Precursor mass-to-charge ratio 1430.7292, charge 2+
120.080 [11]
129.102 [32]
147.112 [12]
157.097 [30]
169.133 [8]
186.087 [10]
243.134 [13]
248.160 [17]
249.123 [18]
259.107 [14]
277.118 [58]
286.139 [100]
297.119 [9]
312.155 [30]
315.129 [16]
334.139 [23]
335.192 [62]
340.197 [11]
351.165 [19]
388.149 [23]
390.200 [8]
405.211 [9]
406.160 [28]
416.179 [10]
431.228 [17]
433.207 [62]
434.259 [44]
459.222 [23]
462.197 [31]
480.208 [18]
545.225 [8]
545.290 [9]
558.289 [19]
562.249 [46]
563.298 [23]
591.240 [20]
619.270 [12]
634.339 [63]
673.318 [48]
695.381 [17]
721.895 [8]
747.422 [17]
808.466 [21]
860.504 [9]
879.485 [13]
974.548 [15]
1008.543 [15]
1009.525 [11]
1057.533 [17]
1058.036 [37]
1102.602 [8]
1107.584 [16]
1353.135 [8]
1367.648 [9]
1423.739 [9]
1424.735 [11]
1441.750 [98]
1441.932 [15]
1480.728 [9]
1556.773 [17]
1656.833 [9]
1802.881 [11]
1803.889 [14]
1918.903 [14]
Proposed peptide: [Carbamyl]-IEFEGQPVDFVDPNKQNLIAEVSTK, 99%
Modifications: carbamylation on the N-terminus
Calculated monoisotopic mass: 2859.4291 Da
Error: +5.2 ppm
Share of listed intensity explained: 66%
Bonds covered: 15 of 24
From protein: Carbamoyl-phosphate synthase [ammonia], mitochondrial (CPS1, P31327)
Observed mass: 2859.444 Da
Order not fixed by the main ion series: Q6-K15
Fragment assignments:
120.080 → imm(F)
129.102 → a1
147.112 → y1
157.097 → b1
186.087 → int(GQ)
248.160 → y2
249.123 → int(EF-CO)
259.107 → int(EF-H2O)
277.118 → int(EF)
286.139 → b2
297.119 → int(EGQ-H2O)
312.155 → int(PVD)
315.129 → int(EGQ)
334.139 → int(FEG)
335.192 → y3
340.197 → int(PNK)
388.149 → int(EFE-H2O)
405.211 → a3
406.160 → int(EFE)
433.207 → b3
434.259 → y4
459.222 → int(PVDF)
462.197 → int(FEGQ)
545.290 → y5-H2O
558.289 → int(PVDFV)
562.249 → b4
563.298 → y5
619.270 → b5
634.339 → y6
673.318 → int(PVDFVD)
695.381 → int(PNKQNL)
747.422 → y7
860.504 → y8
974.548 → y9
1102.602 → y10

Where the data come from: The material is from Homo sapiens. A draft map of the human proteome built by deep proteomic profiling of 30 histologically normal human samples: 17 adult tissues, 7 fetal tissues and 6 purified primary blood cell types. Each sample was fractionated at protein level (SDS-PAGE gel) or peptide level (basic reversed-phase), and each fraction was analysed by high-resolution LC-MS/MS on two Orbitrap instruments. Sample details: clinical group: histologically normal; time: fetal; material: liver; extract: basic reversed-phase peptide fractionation; method: basic reversed-phase fractionation, LTQ Orbitrap Elite; fraction: 15. Digestion of the proteins employed trypsin. Fragmentation type: HCD.